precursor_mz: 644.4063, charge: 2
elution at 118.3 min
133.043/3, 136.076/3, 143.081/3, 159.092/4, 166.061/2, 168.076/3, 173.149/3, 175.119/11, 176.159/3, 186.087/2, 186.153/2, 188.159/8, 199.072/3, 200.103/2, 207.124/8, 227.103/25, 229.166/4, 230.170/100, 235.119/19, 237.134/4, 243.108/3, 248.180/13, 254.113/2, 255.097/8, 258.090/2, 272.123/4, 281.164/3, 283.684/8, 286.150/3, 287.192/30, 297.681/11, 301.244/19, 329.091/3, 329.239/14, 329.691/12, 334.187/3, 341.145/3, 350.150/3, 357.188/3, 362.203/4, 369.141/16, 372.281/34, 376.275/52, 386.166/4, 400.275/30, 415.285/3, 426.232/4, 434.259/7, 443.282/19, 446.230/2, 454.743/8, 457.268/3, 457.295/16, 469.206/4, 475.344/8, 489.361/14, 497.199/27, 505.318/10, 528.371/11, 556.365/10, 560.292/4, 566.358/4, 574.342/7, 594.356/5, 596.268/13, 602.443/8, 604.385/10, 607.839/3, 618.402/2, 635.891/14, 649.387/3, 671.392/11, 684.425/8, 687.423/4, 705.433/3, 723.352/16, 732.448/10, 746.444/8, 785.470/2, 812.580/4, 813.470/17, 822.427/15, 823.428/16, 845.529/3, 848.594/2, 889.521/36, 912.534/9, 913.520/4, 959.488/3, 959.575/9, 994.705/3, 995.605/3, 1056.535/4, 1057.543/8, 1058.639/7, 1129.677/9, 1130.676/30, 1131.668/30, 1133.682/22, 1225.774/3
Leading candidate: (tmt)-VNLQEVK(tmt) (prob. 0.99)
Molecular formula: C52[13C]8H104N12[15N]2O16 | Protein's organism: Homo sapiens | Observed mass: 1286.798 Da | Residues whose order the peaks leave open: none
Labelled peaks: 230.17 is intact tag; 301.24 is a1; 329.24 is b1; 376.28 is y1; 415.29 is a2; 443.28 is b2; 475.34 is y2; 528.37 is a3; 556.37 is b3; 604.39 is y3; 635.89 is p-NH3 2+; 684.43 is b4; 732.45 is y4; 785.47 is a5; 813.47 is b5; 845.53 is y5; 912.53 is b6; 959.58 is y6
Apparently also in the isolation window: (tmt)-GLPSSIEK(tmt)/2 at m/z 644.90, with 400.28 is b2; 505.32 is y2; 618.40 is y3; 671.39 is b5; 705.43 is y4; 889.52 is y6; 913.52 is b7

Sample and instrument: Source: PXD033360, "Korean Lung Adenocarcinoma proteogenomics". The sample derives from Homo sapiens. Sample details: material: lung tissue; clinical group: never-smoker lung adenocarcinoma without EGFR or ALK alteration; extract: tryptic peptides, high-pH reversed-phase fraction, global proteome; fraction: 5. The digestion used trypsin. Spectra were recorded on Q Exactive using HCD fragmentation.